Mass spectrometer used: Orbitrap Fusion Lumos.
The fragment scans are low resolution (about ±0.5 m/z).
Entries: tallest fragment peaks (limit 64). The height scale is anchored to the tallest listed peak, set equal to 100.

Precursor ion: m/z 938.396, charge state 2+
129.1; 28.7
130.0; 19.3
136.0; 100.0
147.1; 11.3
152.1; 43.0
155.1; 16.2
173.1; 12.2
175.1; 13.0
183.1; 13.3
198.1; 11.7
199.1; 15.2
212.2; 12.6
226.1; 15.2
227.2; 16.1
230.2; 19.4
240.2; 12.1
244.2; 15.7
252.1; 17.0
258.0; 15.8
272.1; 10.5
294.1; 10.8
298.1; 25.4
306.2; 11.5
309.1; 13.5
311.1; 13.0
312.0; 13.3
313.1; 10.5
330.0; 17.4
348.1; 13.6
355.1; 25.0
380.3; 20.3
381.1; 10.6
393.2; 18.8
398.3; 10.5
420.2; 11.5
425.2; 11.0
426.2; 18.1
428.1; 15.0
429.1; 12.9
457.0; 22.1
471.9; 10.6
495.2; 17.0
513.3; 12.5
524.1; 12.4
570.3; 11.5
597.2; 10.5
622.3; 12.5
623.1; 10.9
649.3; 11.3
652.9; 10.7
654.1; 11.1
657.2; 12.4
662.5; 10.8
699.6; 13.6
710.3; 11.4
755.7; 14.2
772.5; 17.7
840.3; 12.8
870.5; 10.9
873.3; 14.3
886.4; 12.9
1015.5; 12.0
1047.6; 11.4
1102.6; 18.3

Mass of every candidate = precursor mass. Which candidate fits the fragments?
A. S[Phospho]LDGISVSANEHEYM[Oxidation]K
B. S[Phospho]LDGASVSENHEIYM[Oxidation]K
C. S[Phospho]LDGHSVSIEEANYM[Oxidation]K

Select B (S[Phospho]LDGASVSENHEIYM[Oxidation]K). Counting the matched b and y ions gives 5 for A, 8 for B and 5 for C.

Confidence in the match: highly likely, 90%
Could also be: SLDGAS[Phospho]VSENHEIYM[Oxidation]K - less likely, 5%
Fragment annotation (best match): imm. Y (136.0), y1-H2O (129.1), b3-H3PO4 (298.1), b4-H3PO4 (355.1), b5-H3PO4 (426.2), b2-H3PO4 (183.1), b6-H3PO4 (513.3), b5 (524.1), y4 (570.3), b7 (710.3), y1 (147.1), a4 (425.2), y2 (294.1)